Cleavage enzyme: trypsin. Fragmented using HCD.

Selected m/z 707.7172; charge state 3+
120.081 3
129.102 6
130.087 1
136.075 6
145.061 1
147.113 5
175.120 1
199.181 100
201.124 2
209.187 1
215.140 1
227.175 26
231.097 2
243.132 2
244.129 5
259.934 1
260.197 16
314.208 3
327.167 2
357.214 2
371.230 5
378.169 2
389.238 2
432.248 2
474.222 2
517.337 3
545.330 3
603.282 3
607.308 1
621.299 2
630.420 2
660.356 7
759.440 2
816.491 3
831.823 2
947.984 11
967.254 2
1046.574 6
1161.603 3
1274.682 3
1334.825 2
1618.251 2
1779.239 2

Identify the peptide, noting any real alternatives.
LISGVTEFLN(deam)TEGELKELK (0.99)

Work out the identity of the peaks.
120.081 [imm. F]; 129.102 [y1-H2O]; 130.087 [y1-NH3]; 145.061 [internal SG]; 147.113 [y1]; 199.181 [a2]; 201.124 [internal IS]; 215.140 [internal EL-CO]; 227.175 [b2]; 231.097 [internal TE]; 243.132 [internal EL]; 244.129 [internal SGV]; 260.197 [y2]; 314.208 [b3]; 357.214 [internal ISGV]; 371.230 [b4]; 378.169 [internal TEF]; 389.238 [y3]; 517.337 [y4]; 630.420 [y5]; 816.491 [y7]; 947.984 [y17^2]; 1046.574 [y9]; 1161.603 [y10]; 1274.682 [y11]

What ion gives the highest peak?
The ion observed at m/z 199.181 is a2. It represents the first 2 residues (LI), charge 1+, minus CO.

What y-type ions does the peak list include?
y1, y2, y3, y4, y5, y7, y9, y10, y11 and y17.

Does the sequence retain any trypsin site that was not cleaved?
Total missed: 1 (after K16).

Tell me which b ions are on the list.
b2, b3 and b4.